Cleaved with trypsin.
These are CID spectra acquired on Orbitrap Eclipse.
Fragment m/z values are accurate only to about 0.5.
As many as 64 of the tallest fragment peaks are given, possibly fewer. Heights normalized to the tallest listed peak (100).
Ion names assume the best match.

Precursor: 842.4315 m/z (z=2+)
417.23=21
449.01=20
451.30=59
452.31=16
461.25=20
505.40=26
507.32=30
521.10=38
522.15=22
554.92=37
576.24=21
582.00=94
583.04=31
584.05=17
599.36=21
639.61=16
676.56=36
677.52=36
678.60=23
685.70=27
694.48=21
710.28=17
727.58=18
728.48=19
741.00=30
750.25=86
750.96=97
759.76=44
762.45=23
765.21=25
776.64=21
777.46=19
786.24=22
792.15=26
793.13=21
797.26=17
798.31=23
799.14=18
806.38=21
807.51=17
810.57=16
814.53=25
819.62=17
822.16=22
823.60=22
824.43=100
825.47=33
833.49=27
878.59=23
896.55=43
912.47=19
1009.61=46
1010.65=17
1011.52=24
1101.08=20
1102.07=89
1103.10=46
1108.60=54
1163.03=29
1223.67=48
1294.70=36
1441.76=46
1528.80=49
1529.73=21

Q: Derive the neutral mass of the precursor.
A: A neutral mass of 1682.848 Da follows from (m/z − 1.00728) × 2.

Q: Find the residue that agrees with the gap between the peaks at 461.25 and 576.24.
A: The difference is 114.99, which corresponds to aspartate (D), residue mass 115.03.

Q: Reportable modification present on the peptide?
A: The answer is yes: a TMTpro tag on the N-terminus.

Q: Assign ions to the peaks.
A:
* 461.25 = y4
* 576.24 = y5 +D
* 710.28 = b3 +(+304.21)-EFE
* 797.26 = b4 +S
* 896.55 = b5 +V
* 1009.61 = b6 +L
* 1108.60 = b7 +V
* 1223.67 = b8 +D
* 1294.70 = b9 +A
* 1441.76 = b10 +F
* 1528.80 = b11 +S
* 878.59 = b5-H2O
* 833.49 = prec-H2O(2+)
* 1010.65 = b6 isotope
* 1529.73 = b11 isotope

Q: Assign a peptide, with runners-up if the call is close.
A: (+304.21)-EFESVLVDAFSH (prob. 0.98)